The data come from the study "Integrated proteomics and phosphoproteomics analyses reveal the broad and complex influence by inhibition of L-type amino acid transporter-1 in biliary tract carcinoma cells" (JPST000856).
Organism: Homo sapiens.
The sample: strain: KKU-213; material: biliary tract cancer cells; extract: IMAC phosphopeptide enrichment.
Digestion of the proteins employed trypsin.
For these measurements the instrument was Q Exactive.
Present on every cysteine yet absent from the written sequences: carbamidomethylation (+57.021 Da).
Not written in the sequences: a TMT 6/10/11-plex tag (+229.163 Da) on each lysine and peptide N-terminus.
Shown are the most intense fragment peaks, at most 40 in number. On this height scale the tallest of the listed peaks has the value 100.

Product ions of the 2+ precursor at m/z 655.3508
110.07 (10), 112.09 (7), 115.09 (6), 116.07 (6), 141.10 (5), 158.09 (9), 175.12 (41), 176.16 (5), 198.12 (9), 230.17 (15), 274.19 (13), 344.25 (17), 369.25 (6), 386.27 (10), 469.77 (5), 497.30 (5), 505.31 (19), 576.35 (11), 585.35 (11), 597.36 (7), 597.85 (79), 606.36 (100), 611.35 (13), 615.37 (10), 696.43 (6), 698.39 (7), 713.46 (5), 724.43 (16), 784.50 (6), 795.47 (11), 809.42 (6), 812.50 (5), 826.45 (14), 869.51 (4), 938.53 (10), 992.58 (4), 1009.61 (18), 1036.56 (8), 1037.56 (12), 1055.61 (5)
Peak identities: 175.12: y1+; 274.19: y2+; 386.27: b1+; 812.50: b6+; 869.51: b7+; 158.09: y1-NH3+; 698.39: y8-H3PO4+; 826.45: y9-H3PO4+; 497.30: b2-NH3+; 611.35: b4-NH3+; 724.43: b5-NH3+; 795.47: b6-NH3+; 938.53: b8-H3PO4+; 469.77: b8-H3PO4++; 784.50: a6+; 606.36: parent-H3PO4++; 112.09: Imm-R-NH3; 230.17: tag ion
Proposed peptide: RQGGLAGS(ph)VR (almost certain)
Elemental formula: C48[13C]4H94N18[15N]O18P
Theoretical neutral mass: 1308.6866 Da
Observed mass: 1308.687 Da
Order not shown by the fragments: Q2-A6